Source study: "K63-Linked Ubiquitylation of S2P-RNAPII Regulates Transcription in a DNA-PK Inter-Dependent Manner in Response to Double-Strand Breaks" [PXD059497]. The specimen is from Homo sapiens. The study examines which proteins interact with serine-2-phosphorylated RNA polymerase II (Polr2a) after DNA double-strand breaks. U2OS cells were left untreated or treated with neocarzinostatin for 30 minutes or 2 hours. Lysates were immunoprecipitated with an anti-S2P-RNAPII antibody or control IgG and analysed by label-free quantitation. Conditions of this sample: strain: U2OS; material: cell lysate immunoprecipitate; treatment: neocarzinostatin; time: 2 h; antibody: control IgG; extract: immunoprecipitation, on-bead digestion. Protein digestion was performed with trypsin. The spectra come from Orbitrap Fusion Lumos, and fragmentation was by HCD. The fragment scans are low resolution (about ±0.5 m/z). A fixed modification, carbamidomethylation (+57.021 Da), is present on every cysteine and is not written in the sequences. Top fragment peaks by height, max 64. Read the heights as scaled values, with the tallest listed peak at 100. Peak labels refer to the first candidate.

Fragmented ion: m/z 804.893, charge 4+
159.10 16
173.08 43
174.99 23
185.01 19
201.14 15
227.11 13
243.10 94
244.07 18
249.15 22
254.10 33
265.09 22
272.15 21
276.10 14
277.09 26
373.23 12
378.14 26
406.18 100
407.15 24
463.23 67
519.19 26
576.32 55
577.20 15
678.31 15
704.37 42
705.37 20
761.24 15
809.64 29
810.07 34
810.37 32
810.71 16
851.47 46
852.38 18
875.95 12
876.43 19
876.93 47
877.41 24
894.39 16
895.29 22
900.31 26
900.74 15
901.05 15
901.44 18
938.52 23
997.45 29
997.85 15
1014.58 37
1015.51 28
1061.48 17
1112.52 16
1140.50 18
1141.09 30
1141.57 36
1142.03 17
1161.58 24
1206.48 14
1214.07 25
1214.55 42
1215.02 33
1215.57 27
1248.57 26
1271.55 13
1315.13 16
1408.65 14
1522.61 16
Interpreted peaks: 174.99: y1 +R, 463.23: y4 +GAC, 576.32: y5 +I, 704.37: y6 +K, 851.47: y7 +F, 1014.58: y8 +Y, 1161.58: y9 +F, 1248.57: y10 +S, 1408.65: y11 +C, 1522.61: y12 +N, 1061.48: y17^2+, 1112.52: y18^2+ +T, 1140.50: y19^2+ +G, 1214.55: y20^2+ +F, 810.07: y20^3+, 900.31: y23^3+ +ASI, 243.10: b2 +[+42.0106]-AE, 519.19: b4 +YL, 1206.48: b11-18, 378.14: a3, 406.18: y3 or b3, 997.45: y16^2+ or y8-17, 577.20: y5 isotope, 705.37: y6 isotope, 852.38: y7 isotope, 1015.51: y8 isotope
Ranked matches: {"[+42.0106]-AEYLASIFGTEKDKVNCSFYFKIGACR": 0.99}
Chemical formula: C145H218N36O43S2
Monoisotopic mass: 3215.5420 Da
From protein: Splicing factor U2AF 35 kDa subunit (U2AF1, Q01081)
Position in protein: 2-28
Organism: Homo sapiens
Measured neutral mass: 3215.543 Da
Order taken from the database: A1-E2, Y3-L4, A5-I7, E11-V15, G24-C26